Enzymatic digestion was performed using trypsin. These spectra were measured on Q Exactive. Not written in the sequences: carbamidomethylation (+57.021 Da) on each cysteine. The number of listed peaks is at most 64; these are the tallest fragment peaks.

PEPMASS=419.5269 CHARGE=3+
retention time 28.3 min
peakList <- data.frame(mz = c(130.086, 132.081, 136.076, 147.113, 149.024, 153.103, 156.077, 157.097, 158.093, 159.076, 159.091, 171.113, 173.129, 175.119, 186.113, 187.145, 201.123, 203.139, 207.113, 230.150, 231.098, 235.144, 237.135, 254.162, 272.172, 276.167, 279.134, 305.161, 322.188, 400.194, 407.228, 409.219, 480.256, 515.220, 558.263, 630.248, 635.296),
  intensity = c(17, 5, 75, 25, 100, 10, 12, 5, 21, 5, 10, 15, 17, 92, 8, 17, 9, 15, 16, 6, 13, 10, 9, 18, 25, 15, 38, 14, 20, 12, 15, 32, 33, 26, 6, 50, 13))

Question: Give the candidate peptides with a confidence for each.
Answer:
1. RENDDFASFR [0.99]

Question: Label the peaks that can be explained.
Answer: y1 at 175.119 | y2 at 322.188 | y3 at 409.219 | y4 at 480.256 | b3 at 400.194 | b4 at 515.220 | b5 at 630.248 | y1-NH3 at 158.093 | y2-NH3 at 305.161